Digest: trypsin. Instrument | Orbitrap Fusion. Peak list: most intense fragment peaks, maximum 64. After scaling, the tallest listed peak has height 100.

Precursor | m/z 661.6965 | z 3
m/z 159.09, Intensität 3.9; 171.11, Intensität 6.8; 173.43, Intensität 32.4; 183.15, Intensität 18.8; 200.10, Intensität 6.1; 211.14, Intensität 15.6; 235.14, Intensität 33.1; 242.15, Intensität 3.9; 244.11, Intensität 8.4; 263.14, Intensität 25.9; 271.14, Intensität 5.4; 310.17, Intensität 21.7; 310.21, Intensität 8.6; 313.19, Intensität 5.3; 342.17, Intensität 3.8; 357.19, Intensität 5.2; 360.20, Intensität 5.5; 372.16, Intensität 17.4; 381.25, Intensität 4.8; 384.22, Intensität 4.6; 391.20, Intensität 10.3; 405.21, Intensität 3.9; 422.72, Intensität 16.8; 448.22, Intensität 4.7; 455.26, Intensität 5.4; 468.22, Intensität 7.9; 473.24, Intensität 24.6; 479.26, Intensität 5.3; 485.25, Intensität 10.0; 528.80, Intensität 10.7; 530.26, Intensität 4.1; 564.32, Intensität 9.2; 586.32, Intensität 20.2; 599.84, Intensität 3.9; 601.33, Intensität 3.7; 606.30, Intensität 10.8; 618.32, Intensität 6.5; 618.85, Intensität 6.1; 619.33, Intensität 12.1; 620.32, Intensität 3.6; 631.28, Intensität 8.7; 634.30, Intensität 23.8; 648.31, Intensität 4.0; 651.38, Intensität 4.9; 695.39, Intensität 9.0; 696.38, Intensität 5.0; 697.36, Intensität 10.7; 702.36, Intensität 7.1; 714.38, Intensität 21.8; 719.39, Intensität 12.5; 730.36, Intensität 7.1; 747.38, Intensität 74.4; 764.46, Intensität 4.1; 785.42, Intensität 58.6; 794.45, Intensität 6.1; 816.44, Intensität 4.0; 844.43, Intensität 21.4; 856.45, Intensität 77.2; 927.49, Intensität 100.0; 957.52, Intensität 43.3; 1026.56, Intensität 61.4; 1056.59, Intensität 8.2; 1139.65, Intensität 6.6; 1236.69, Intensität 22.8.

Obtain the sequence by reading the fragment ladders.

Precursor (3+) at m/z 661.6965: neutral mass 1982.068 Da.

For the y series, read from the C-terminus and start from water plus a proton (19.018):
y2 310.17: +291.15 = possibly K + Y
y3 473.24: +163.07 = Y
y4 586.32: +113.08 = L/I
y5 714.38: +128.06 = Q
y6 785.42: +71.04 = A
y7 856.45: +71.03 = A
y8 927.49: +71.04 = A
y9 1026.56: +99.07 = V
y10 1139.65: +113.09 = L/I
y11 1236.69: +97.04 = P
From the final y ion to the whole peptide (MH+): 746.38 = a gap (residues unknown)

b series | from N-terminus | start H+ (1.007):
b2 263.14: +262.13 = possibly V + Y
b3 391.20: +128.06 = Q
b4 448.22: +57.02 = G
b5 634.30: +186.08 = W
b6 747.38: +113.08 = L/I
b7 844.43: +97.05 = P
b8 957.52: +113.09 = L/I
b9 1056.59: +99.07 = V

Combined: [gap 262.13]QGWLPLVAAAQLY[gap 291.15]. These steps give only the mass of each gap. Read L as L or I.

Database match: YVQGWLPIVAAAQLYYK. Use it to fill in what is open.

YV weighs 262.132, for the gap of 262.13.
YK weighs 291.158, for the gap of 291.15.
Whole peptide: calculated 1982.067 Da, measured 1982.068.

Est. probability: 0.99
Interpreted peaks: 159.09 is imm W, 171.11 is internal-VA, 183.15 is internal-LP-28, 200.10 is internal-AQ, 211.14 is internal-LP, 235.14 is a2, 242.15 is internal-QL, 244.11 is internal-GW, 263.14 is b2, 271.14 is internal-AAQ, 310.17 is y2, 310.21 is internal-PIV, 313.19 is internal-AQL, 342.17 is internal-AAAQ, 357.19 is internal-GWL, 372.16 is internal-QGW, 381.25 is internal-PIVA, 384.22 is internal-AAQL, 391.20 is b3, 405.21 is internal-QLY, 448.22 is b4, 473.24 is y3, 485.25 is internal-QGWL, 586.32 is y4, 606.30 is a5, 618.85 is y11^2, 634.30 is b5, 697.36 is y5-17, 714.38 is y5, 719.39 is a6, 730.36 is b6-17, 747.38 is b6, 785.42 is y6, 816.44 is a7, 844.43 is b7, 856.45 is y7, 927.49 is y8, 957.52 is b8, 1026.56 is y9, 1056.59 is b9, 1139.65 is y10, 1236.69 is y11